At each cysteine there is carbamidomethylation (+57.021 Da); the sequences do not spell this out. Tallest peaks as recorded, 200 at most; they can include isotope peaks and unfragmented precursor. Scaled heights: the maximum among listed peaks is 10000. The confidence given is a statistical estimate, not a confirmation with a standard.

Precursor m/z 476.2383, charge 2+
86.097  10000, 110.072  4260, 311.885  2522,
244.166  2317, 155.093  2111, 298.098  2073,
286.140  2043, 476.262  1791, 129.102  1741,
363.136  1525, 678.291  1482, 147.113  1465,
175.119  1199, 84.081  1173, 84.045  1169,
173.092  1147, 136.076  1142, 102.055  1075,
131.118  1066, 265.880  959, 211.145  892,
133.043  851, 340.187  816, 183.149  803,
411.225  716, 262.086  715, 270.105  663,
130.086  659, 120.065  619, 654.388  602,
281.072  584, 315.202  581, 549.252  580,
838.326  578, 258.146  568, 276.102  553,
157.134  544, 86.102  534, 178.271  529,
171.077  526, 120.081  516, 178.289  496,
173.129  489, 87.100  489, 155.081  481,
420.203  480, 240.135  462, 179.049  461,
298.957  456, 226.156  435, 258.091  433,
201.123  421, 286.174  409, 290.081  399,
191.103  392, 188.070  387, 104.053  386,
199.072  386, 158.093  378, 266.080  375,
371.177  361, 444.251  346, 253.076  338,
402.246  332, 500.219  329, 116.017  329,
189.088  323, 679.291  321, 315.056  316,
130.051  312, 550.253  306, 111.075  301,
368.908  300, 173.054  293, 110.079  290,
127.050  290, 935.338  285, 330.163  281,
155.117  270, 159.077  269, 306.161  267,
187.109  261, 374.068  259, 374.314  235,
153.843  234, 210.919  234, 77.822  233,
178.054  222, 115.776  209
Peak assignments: 147.113: y1 | 244.166: y2 | 315.202: y3 | 444.251: y4 | 654.388: y6 | 298.098: b2 | 129.102: y1-H2O | 130.086: y1-NH3 | 226.156: y2-H2O | 270.105: a2 | 340.187: int PLE | 371.177: int CPL | 411.225: int PLEA | 500.219: int CPLE | 84.045: imm(E-H2O) | 84.081: imm(K-NH3) | 86.097: imm(L/I) | 102.055: imm(E) | 110.072: imm(H) | 133.043: imm(C(cam)) | 87.100: imm(L/I) M+1 | 111.075: imm(H) M+1
Suggested sequence: HCPLEAPK 0.75
Measured neutral mass: 950.462 Da

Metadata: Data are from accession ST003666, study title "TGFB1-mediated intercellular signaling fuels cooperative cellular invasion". This one is from Homo sapiens. The sample: material: conditioned medium; strain: follower subpopulation. Protease used: trypsin. The fragmentation method was HCD, and the measurements were made on Thermo Orbitrap Fusion Lumos Tribrid.